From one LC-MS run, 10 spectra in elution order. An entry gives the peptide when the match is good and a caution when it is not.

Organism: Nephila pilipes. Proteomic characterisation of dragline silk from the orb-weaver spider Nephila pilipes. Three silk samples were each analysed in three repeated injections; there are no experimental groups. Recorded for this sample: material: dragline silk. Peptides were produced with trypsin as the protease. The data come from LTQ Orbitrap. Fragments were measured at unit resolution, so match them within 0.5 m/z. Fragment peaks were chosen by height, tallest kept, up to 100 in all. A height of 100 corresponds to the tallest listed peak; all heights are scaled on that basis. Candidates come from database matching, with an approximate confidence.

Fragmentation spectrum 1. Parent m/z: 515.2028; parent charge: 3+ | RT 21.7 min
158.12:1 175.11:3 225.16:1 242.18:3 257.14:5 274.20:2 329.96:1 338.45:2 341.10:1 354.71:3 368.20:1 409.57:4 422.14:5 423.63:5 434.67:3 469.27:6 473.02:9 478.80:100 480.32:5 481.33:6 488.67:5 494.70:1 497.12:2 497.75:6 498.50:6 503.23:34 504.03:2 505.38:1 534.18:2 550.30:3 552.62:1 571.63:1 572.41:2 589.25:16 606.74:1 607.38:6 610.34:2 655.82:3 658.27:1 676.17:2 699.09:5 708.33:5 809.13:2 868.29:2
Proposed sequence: NTC(cam)NVSC(cam)TGQN(deam)C(cam)K (confidence 90%) or NTC(cam)NVSC(cam)TGQ(deam)NC(cam)K (confidence 5%)
The peaks do not settle the modification site.
Peak annotations under the best match: y6++ = 354.71; y3+ = 422.14; y7++ = 434.67; b4-NH3+ = 473.02; b9-H2O++ = 488.67; b9++ = 497.75; y4+ = 550.30; b5+ = 589.25; y5+ = 607.38; y11-H2O++ = 655.82; y6+ = 708.33

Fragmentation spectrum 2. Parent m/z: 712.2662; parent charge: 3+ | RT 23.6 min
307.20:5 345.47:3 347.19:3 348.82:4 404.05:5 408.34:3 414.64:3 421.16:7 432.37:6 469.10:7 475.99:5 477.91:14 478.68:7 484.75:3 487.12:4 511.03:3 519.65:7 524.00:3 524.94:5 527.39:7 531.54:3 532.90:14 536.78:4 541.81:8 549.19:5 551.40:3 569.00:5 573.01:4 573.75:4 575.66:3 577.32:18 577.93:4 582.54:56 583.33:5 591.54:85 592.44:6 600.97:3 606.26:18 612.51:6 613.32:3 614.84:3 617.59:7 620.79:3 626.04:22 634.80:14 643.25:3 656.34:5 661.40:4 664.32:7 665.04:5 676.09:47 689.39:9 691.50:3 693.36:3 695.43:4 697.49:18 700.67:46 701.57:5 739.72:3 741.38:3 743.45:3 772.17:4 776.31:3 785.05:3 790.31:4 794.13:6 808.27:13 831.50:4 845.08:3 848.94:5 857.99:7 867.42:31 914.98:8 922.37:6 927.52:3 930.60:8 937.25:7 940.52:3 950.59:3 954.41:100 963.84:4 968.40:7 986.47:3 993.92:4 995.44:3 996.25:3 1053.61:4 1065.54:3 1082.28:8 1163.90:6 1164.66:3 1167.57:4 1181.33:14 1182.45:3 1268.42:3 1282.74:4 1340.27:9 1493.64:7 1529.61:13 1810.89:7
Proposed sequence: C(cam)DC(cam)RN(deam)TC(cam)NVSC(cam)TGQNC(cam)K (confidence 90%)
Peak annotations: y2+ = 307.20; y3+ = 421.16; y8++ = 477.91; y9++ = 527.39; b8-H2O++ = 532.90; b8++ = 541.81; y4+ = 549.19; b9-H2O++ = 582.54; b9++ = 591.54; y5+ = 606.26; b10-H2O++ = 626.04; b10++ = 634.80; y11++ = 664.32; y6-H2O+ or b5-H2O+ = 689.39; b6-H2O+ = 790.31; b6+ = 808.27; b14++ = 857.99; y7+ = 867.42; b15++ = 914.98; y15++ = 930.60; y8+ = 954.41; b7+ = 968.40; b8+ = 1082.28; y10+ = 1167.57; b9+ = 1181.33; b9+ 13C = 1182.45; b10+ = 1268.42; b12+ = 1529.61

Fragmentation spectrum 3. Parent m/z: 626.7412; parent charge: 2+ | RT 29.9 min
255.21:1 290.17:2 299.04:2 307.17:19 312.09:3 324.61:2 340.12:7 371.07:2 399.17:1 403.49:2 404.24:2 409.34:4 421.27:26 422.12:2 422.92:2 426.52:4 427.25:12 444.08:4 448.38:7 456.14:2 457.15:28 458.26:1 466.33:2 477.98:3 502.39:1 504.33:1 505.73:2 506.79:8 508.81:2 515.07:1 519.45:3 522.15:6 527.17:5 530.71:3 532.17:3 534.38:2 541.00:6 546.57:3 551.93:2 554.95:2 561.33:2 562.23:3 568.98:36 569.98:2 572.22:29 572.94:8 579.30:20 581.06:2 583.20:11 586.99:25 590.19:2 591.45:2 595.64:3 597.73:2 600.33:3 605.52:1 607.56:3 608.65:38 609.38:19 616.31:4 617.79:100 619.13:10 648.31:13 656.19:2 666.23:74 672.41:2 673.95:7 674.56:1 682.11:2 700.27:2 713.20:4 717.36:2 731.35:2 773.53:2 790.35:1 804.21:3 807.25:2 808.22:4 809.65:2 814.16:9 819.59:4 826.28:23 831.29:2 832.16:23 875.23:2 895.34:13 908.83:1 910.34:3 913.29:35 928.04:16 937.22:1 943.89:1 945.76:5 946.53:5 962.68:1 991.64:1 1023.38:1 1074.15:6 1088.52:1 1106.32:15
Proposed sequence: C(pyrocam)PVSC(cam)SGTNC(cam)K (confidence 90%)
Peak annotations: y2+ = 307.17; a3+ = 312.09; b3+ = 340.12; y3+ = 421.27; y3+ 13C = 422.12; b4+ = 427.25; y8++ = 457.15; y9++ = 506.79; y4+ = 522.15; y5-NH3+ = 562.23; y5+ = 579.30; b5+ = 586.99; parent-H2O++ = 617.79; y6-H2O+ = 648.31; y6+ = 666.23; b7-H2O+ = 713.20; y7-H2O+ = 808.22; b8-H2O+ = 814.16; y7+ = 826.28; b8+ = 832.16; y8-H2O+ = 895.34; y8+ = 913.29; b10+ = 1106.32

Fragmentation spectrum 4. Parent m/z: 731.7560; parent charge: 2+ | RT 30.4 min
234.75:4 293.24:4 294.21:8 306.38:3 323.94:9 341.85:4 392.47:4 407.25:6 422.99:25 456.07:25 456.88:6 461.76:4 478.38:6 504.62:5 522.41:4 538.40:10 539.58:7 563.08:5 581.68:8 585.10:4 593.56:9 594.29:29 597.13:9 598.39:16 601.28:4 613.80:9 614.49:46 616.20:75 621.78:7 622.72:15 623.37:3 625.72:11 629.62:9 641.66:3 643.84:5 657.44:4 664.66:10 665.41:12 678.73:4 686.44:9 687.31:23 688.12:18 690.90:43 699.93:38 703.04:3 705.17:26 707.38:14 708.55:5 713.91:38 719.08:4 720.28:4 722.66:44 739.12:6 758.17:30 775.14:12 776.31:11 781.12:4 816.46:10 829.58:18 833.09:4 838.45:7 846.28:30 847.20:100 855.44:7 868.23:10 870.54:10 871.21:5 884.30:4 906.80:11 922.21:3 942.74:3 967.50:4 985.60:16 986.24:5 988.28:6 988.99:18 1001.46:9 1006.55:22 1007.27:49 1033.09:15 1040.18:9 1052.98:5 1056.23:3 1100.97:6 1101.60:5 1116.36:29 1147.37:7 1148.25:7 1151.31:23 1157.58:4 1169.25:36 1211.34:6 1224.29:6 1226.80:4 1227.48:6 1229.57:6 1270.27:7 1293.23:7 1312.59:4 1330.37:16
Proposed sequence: VTDNGQC(cam)AC(cam)YC(cam)N(deam) (confidence 60%) or VTDN(deam)GQC(cam)AC(cam)YC(cam)N (confidence 20%) or VTDNGQC(cam)AC(cam)YC(cam)N via the M+1 peak (confidence 15%) or VTDNGQ(deam)C(cam)AC(cam)YC(cam)N (confidence 5%)
Peak annotations under the best match: y2+ = 294.21; b6-H2O+ = 597.13; parent-H2O++ = 722.66; b7-NH3+ = 758.17; b7+ = 775.14; b8+ = 846.28; b9-H2O+ = 988.28; b9+ = 1006.55; y8+ = 1033.09; y9+ = 1147.37; b10-H2O+ = 1151.31; b10+ = 1169.25

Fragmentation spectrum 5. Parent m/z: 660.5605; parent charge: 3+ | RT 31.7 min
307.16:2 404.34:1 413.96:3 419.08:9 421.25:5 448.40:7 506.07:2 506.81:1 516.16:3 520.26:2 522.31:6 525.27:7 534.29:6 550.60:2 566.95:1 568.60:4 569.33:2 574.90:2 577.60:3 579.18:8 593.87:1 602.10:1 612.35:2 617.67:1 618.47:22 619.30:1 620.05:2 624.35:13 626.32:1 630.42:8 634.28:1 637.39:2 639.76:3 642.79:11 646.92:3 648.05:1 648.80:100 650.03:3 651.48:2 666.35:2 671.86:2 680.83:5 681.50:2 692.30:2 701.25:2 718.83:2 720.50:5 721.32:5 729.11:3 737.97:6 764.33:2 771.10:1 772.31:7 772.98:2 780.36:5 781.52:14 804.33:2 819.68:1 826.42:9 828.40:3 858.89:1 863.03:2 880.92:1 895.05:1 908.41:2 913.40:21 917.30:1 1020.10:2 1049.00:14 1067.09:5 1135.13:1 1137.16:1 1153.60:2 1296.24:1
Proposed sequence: unassigned

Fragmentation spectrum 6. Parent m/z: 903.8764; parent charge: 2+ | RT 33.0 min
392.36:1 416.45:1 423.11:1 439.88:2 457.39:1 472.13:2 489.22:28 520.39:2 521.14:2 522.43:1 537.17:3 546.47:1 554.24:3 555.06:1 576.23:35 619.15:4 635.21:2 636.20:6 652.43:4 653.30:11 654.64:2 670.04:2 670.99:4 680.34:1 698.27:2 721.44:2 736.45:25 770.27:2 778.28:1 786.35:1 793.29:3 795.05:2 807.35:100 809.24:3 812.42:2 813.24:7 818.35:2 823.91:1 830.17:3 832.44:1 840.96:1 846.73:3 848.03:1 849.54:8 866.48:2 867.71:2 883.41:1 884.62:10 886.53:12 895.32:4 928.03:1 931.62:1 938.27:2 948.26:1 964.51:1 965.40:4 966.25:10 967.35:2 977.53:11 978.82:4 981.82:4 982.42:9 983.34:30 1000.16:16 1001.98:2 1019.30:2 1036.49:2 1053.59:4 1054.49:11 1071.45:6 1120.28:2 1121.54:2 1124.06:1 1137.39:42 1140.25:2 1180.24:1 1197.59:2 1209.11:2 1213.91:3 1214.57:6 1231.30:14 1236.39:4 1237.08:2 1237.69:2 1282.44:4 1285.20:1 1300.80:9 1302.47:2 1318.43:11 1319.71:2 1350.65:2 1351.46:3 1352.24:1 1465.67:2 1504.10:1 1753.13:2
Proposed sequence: GGGGNNNVC(cam)AVAC(cam)SPGC(cam)R (confidence 99%)
Peak annotations: y4+ = 489.22; b7-NH3+ = 554.24; b7-NH3+ 13C = 555.06; y5+ = 576.23; b8-H2O+ = 652.43; b8-NH3+ = 653.30; y6+ = 736.45; y7+ = 807.35; b9-NH3+ = 813.24; y15++ = 818.35; b9+ = 830.17; y16++ = 846.73; y9+ = 977.53; b11-H2O+ = 982.42; b11-NH3+ = 983.34; b11+ = 1000.16; b12-H2O+ = 1053.59; b12-NH3+ = 1054.49; b12+ = 1071.45; y10+ = 1137.39; b13-NH3+ = 1214.57; b13+ = 1231.30; y11+ = 1236.39; b14+ = 1318.43; y12+ = 1350.65

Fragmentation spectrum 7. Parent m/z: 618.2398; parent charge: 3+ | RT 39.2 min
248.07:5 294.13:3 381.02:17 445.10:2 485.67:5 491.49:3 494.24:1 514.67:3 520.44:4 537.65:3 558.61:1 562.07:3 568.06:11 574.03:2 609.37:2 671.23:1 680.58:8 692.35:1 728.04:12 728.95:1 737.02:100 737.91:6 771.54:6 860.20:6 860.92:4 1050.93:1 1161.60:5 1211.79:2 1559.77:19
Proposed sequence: RN(deam)GHYPDC(cam)C(cam)PTISC(cam)D (confidence 80%)
Peak annotations: y2+ = 294.13; y3+ = 381.02; y4+ = 494.24; b14-H2O+++ = 568.06; b11++ = 680.58; y6+ = 692.35; b12-H2O++ = 728.04; b12++ = 737.02; b13-H2O++ = 771.54; b14++ = 860.20; b9+ = 1161.60; b13+ = 1559.77

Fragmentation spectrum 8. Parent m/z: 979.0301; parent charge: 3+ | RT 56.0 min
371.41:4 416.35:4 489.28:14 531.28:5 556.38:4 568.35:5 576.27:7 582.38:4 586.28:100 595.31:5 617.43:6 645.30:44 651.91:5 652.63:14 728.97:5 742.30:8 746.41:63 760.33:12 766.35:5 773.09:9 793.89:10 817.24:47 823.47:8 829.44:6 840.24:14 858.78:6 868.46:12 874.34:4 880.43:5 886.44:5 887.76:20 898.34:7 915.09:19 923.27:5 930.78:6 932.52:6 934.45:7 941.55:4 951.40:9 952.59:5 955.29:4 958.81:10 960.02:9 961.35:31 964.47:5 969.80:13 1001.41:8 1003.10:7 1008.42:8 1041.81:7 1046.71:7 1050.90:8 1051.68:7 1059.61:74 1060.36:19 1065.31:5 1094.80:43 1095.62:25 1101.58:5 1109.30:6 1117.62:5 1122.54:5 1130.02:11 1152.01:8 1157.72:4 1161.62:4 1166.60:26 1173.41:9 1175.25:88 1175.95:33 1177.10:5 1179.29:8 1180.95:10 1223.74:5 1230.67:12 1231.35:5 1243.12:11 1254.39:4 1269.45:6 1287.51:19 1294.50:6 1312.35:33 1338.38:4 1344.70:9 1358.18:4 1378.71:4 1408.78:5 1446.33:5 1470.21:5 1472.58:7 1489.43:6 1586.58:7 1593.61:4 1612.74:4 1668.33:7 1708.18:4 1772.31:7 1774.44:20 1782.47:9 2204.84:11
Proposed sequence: NN(deam)GYC(cam)SC(cam)SC(cam)N(deam)GGGGGGNVC(cam)AIAC(cam)PPGC(cam)R (confidence 40%) or NN(deam)GYC(cam)SC(cam)SC(cam)NGGGGGGN(deam)VC(cam)AIAC(cam)PPGC(cam)R (confidence 20%) or N(deam)N(deam)GYC(cam)SC(cam)SC(cam)NGGGGGGNVC(cam)AIAC(cam)PPGC(cam)R (confidence 10%) or N(deam)NGYC(cam)SC(cam)SC(cam)N(deam)GGGGGGNVC(cam)AIAC(cam)PPGC(cam)R (confidence 5%)
The peaks do not settle the modification site.
Peak annotations under the best match: y4+ = 489.28; y5-H2O+ = 568.35; y5+ = 586.28; y6+ = 746.41; y7+ = 817.24; b7-NH3+ = 840.24; y18++ = 858.78; b18++ = 887.76; b19-H2O++ = 958.81; y9+ = 1001.41; b21-H2O++ = 1050.90; b21++ = 1059.61; y10+ = 1161.62; b23-H2O++ = 1166.60; b23++ = 1175.25; y26-H2O++ = 1344.70; b18+ = 1774.44

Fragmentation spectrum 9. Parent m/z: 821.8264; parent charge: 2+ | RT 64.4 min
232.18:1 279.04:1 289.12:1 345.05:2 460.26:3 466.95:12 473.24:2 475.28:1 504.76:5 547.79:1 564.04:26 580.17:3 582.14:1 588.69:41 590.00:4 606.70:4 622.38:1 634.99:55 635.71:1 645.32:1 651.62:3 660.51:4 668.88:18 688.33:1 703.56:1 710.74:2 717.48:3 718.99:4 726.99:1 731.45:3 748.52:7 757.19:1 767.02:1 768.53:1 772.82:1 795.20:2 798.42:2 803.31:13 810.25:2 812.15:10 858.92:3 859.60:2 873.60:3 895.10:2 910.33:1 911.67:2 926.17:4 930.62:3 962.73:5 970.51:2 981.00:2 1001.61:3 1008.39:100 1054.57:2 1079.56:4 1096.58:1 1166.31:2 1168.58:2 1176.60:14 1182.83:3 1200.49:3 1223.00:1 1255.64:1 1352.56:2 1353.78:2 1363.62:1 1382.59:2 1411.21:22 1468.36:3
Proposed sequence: C(pyrocam)YC(cam)PAPYC(cam)QDIGR (confidence 75%)
Peak annotations: y4+ = 460.26; b3+ = 466.95; y8++ = 504.76; b4+ = 564.04; y10++ = 588.69; b5+ = 634.99; y11++ = 668.88; b7+ = 895.10; y8+ = 1008.39; y9+ = 1079.56; b9-NH3+ = 1166.31; y10+ = 1176.60; b11+ = 1411.21; b12+ = 1468.36

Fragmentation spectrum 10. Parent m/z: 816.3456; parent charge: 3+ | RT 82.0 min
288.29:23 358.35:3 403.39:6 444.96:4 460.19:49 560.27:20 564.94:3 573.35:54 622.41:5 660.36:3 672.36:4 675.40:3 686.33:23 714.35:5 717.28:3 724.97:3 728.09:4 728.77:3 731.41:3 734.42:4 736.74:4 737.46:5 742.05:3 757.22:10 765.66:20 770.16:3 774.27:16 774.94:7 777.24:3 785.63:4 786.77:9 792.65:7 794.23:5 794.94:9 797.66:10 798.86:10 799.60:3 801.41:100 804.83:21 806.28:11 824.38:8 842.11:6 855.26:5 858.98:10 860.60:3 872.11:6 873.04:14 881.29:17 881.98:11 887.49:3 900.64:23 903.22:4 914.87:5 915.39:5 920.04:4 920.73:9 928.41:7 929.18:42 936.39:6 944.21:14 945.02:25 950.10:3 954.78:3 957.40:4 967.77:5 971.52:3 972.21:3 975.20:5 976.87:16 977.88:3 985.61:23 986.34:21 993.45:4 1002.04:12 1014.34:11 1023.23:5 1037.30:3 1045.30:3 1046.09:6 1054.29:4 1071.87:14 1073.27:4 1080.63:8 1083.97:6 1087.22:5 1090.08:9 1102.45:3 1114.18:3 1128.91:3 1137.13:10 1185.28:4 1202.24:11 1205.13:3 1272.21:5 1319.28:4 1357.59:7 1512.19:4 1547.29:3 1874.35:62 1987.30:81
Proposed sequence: DNQSDNGQ(deam)DDNDNNVDILGDLR (confidence 60%) or DNQSDN(deam)GQDDNDNNVDILGDLR (confidence 30%)
The peaks do not settle the modification site.
Peak annotations under the best match: y2+ = 288.29; b4+ = 444.96; y4+ = 460.19; b5+ = 560.27; y10++ = 564.94; y5+ = 573.35; y11++ = 622.41; b12++ = 660.36; y6+ = 686.33; b13++ = 717.28; b7+ = 731.41; y13++ = 736.74; b14-H2O++ or b14-NH3++ = 765.66; b14++ = 774.27; y14++ = 794.23; y7+ = 801.41; y15++ = 858.98; b16++ = 881.29; y16++ = 887.49; y8+ = 900.64; b17-H2O++ = 929.18; y17++ = 944.21; b9+ = 975.20; b18-H2O++ = 985.61; y18++ = 1002.04; y9+ or b19-H2O++ = 1014.34; b20-H2O++ or b20-NH3++ = 1071.87; b10-NH3+ = 1073.27; b20++ = 1080.63; b10+ = 1090.08; b21++ = 1137.13; b12+ = 1319.28; y12+ = 1357.59; b14+ = 1547.29; b17+ = 1874.35